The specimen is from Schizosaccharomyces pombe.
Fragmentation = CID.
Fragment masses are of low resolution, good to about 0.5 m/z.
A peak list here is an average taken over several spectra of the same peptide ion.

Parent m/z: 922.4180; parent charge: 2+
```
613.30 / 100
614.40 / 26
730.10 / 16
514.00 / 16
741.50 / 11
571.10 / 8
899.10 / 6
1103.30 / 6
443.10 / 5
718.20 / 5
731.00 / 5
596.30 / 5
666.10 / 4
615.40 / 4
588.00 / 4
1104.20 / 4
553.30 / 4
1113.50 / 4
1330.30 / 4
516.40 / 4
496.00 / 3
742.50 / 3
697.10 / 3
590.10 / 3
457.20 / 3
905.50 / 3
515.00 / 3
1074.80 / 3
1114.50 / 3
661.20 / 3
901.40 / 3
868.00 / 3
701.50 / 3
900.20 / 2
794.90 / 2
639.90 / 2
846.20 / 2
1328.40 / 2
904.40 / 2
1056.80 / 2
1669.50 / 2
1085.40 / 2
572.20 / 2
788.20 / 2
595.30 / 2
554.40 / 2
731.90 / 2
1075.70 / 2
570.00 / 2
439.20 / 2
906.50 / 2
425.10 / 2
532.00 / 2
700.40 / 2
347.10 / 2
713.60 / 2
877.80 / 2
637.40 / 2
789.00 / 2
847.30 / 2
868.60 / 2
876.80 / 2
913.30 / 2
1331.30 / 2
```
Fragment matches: y4 = 516.40, y5 = 613.30, y6 = 741.50, y9 = 1113.50, y12 2+ = 701.50, y13 2+ = 730.10, b4 = 443.10, b5 = 514.00, b6 = 571.10, b8 = 788.20, b10 = 1103.30, b12 = 1328.40, b15 = 1669.50, y5-H2O = 595.30, y5-NH3 = 596.30, b4-H2O = 425.10, b5-H2O = 496.00, b6-H2O = 553.30, b9-H2O = 899.10, b10-H2O = 1085.40, b5 isotope = 515.00, b6 isotope = 572.20, y5 isotope = 614.40, y6 isotope = 742.50, b9-H2O isotope = 900.20, b10 isotope = 1104.20, y9 isotope = 1114.50
Leading candidate: C[Pyro-carbamidomethyl]IEGAGC[Carbamidomethyl]GEWKPPMIR
Probability: 99%
Runners-up: -
Calculated mass: 1842.8215 Da
Matched intensity: 72%
Bonds covered: 10 of 15
Taxon: Schizosaccharomyces pombe
Order not shown by the fragments: C1-E3, E9-W10, P13-I15